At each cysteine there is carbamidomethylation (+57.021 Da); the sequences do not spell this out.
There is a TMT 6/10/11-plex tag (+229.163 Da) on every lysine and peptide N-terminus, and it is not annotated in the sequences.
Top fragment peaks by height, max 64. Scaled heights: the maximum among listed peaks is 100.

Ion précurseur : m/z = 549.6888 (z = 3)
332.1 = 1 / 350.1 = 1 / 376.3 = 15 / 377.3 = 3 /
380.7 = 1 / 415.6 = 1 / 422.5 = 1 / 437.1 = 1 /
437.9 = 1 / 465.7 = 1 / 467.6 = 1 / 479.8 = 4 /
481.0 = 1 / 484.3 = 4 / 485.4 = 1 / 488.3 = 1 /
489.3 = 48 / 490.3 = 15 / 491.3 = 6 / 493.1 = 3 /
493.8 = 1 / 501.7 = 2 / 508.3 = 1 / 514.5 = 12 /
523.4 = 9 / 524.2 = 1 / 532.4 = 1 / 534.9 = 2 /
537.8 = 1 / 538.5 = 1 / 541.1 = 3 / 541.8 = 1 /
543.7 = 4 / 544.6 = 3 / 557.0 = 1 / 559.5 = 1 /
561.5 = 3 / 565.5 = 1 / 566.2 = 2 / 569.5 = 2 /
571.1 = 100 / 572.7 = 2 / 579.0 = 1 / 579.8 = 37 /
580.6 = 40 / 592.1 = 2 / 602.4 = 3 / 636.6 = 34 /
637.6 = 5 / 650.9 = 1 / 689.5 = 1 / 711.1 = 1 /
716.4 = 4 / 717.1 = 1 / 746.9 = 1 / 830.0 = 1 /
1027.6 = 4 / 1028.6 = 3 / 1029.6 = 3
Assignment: YPLLLESIIK
Chance of being right: 99%
Mods: only the fixed ones
Molecular formula: C74[13C]8H137N13[15N]2O19
Theoretical neutral mass: 1646.0424 Da
From protein: Rho guanine nucleotide exchange factor 11 (ARHGEF11, O15085)
Position in protein: 885-894
Species: Homo sapiens
Neutral mass: 1646.045 Da
Matched peaks:
332.1 = 1 [?] / 350.1 = 1 [?] / 376.3 = 15 [y1] / 377.3 = 3 [y1 iso1] /
380.7 = 1 [?] / 415.6 = 1 [?] / 422.5 = 1 [?] / 437.1 = 1 [?] /
437.9 = 1 [?] / 465.7 = 1 [?] / 467.6 = 1 [?] / 479.8 = 4 [b6++] /
481.0 = 1 [?] / 484.3 = 4 [?] / 485.4 = 1 [?] / 488.3 = 1 [?] /
489.3 = 48 [y2] / 490.3 = 15 [?] / 491.3 = 6 [?] / 493.1 = 3 [?] /
493.8 = 1 [?] / 501.7 = 2 [?] / 508.3 = 1 [?] / 514.5 = 12 [b7-H2O++ or y7-NH3++] /
523.4 = 9 [?] / 524.2 = 1 [?] / 532.4 = 1 [?] / 534.9 = 2 [?] /
537.8 = 1 [?] / 538.5 = 1 [?] / 541.1 = 3 [?] / 541.8 = 1 [?] /
543.7 = 4 [prec-H2O+++] / 544.6 = 3 [?] / 557.0 = 1 [?] / 559.5 = 1 [?] /
561.5 = 3 [?] / 565.5 = 1 [?] / 566.2 = 2 [?] / 569.5 = 2 [?] /
571.1 = 100 [b8-H2O++] / 572.7 = 2 [?] / 579.0 = 1 [?] / 579.8 = 37 [b8++ or y8++] /
580.6 = 40 [?] / 592.1 = 2 [?] / 602.4 = 3 [y3] / 636.6 = 34 [b9++] /
637.6 = 5 [?] / 650.9 = 1 [?] / 689.5 = 1 [?] / 711.1 = 1 [?] /
716.4 = 4 [b4] / 717.1 = 1 [?] / 746.9 = 1 [?] / 830.0 = 1 [?] /
1027.6 = 4 [?] / 1028.6 = 3 [?] / 1029.6 = 3 [?]

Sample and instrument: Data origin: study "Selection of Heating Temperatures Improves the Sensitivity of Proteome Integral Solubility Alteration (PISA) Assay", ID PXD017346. Biological source: Homo sapiens. Experimental condition: material: cell line lysate. Proteolytic enzyme: trypsin. The mass spectrometer used was Orbitrap Fusion, with CID as the fragmentation method. Fragment masses are of low resolution, good to about 0.5 m/z.